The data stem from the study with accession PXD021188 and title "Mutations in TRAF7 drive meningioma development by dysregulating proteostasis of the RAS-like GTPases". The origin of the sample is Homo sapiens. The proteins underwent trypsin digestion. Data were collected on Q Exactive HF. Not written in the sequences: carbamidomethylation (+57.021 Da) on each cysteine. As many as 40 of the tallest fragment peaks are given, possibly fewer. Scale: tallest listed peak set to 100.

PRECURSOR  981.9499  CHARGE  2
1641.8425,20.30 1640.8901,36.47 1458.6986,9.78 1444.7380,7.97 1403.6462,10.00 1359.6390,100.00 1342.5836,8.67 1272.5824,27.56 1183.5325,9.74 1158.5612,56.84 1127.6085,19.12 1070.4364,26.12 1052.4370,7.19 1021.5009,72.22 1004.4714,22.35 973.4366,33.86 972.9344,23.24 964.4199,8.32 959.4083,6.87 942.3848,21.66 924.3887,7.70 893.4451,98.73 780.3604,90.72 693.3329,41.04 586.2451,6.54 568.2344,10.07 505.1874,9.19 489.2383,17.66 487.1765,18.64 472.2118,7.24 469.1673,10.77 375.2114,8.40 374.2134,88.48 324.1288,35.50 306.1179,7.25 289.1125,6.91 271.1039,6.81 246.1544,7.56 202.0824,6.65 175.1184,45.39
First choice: ESSNSVSNHQLSGFDQAR
Confidence in the match: 0.99
Molecular formula: C79H123N27O32 | Calculated monoisotopic mass: 1961.8827 Da | Precursor error: +1.3 ppm | Explained intensity: 79% | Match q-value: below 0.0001 | Protein's organism: Homo sapiens | Neutral mass: 1961.885 Da | Order not fixed by the main ion series: E1-S5, S7-N8, G13-F14
Ions assigned: 175.1184 = y1, 246.1544 = y2, 374.2134 = y3, 489.2383 = y4, 693.3329 = y6, 780.3604 = y7, 893.4451 = y8, 1021.5009 = y9, 1158.5612 = y10, 1359.6390 = y12, 1458.6986 = y13, 505.1874 = b5, 942.3848 = b9, 1070.4364 = b10, 1183.5325 = b11, 472.2118 = y4-NH3, 1004.4714 = y9-NH3, 487.1765 = b5-H2O, 586.2451 = b6-H2O, 924.3887 = b9-H2O, 1052.4370 = b10-H2O, 972.9344 = precursor-H2O^2, 973.4366 = precursor-NH3^2, 202.0824 = internal SN, 271.1039 = internal SSN-H2O, 289.1125 = internal SSN